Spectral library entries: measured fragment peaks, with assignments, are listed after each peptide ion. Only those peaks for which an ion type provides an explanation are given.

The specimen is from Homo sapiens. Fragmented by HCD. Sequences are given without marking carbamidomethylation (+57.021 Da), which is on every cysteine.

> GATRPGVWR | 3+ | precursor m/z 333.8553
- 112.0878 0.017 [imm. R-NH3]
- 129.0665 0.081 [b2]
- 155.0821 0.013 [internal PG]
- 158.0929 0.023 [y1-NH3]
- 159.0921 0.044 [imm. W]
- 175.1197 0.109 [y1]
- 184.6064 0.030 [b4-H2O 2+]
- 240.1453 0.010 [internal TR-H2O]
- 254.1505 0.013 [internal PGV]
- 258.1572 0.067 [internal TR]
- 307.6751 0.069 [y5 2+]
- 327.8524 0.020 [prec-H2O 3+]
- 344.1729 0.037 [y2-NH3]
- 361.1995 0.139 [y2]
- 377.2119 0.022 [y6-NH3 2+]
- 385.7257 0.088 [y6 2+]
- 412.2341 0.015 [internal TRPG]
- 427.2429 0.023 [y7-H2O 2+]
- 436.2499 1.000 [y7 2+]
- 460.2691 0.025 [y3]
- 462.7634 0.059 [y8-H2O 2+]
- 471.7693 0.053 [y8 2+]
- 517.2901 0.067 [y4]
- 522.2807 0.037 [b6-H2O]
- 540.2900 0.019 [b6]
- 597.3177 0.022 [y5-NH3]
- 614.3428 0.288 [y5]
ID confidence: 0.99